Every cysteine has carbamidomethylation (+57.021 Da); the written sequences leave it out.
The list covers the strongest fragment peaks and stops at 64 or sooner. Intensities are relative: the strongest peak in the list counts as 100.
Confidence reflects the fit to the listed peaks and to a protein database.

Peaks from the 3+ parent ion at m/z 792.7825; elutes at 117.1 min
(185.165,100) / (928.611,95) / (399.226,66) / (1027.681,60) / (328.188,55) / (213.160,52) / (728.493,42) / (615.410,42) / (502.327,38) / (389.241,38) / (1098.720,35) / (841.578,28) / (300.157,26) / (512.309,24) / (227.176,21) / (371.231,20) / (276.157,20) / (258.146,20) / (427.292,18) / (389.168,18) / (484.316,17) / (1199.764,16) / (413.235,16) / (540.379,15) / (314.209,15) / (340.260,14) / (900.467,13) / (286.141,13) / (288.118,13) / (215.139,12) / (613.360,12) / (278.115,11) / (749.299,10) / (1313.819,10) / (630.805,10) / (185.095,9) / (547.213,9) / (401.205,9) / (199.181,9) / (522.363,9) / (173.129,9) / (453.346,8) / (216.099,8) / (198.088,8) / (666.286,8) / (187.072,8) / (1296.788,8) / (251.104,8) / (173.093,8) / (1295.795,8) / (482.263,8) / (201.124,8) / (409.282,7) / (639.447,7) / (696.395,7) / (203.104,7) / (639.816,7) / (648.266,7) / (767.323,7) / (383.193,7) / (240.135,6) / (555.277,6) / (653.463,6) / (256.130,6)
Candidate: LVDAITTADYNTAVSLILLLEK
Confidence: 99%
Modified residues: none
Monoisotopic mass: 2375.3199 Da
Precursor mass error: +2.4 ppm
Intensity explained: 87%
Cleavages seen: 17 of 21
Precursor neutral mass: 2375.326 Da
Fragment assignments:
- 173.093: internal TA
- 173.129: internal SL-28
- 185.095: internal TT-18
- 185.165: a2
- 187.072: internal DA
- 198.088: internal NT-18
- 199.181: internal LI-28
- 201.124: internal SL
- 203.104: internal TT
- 213.160: b2
- 215.139: internal IT
- 216.099: internal NT
- 227.176: internal LI
- 258.146: y2-18
- 276.157: y2
- 278.115: internal YN
- 286.141: internal VDA
- 288.118: internal TAD
- 300.157: internal DAI
- 314.209: internal SLI
- 328.188: b3
- 340.260: internal LIL
- 371.231: y3-18
- 389.168: internal TTAD
- 389.241: y3
- 399.226: b4
- 401.205: internal DAIT
- 427.292: internal SLIL
- 453.346: internal LILL
- 484.316: y4-18
- 502.327: y4
- 512.309: b5
- 613.360: b6
- 615.410: y5
- 696.395: b7-18
- 728.493: y6
- 841.578: y7
- 900.467: b9
- 928.611: y8
- 1027.681: y9
- 1098.720: y10
- 1199.764: y11
- 1295.795: y12-18
- 1296.788: y12-17
- 1313.819: y12

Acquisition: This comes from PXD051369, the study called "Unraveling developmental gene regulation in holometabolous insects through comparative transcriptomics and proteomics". The sample was sourced from Bombyx mori. Proteins were digested with trypsin. Recorded with HCD fragmentation (instrument: Orbitrap Exploris 480).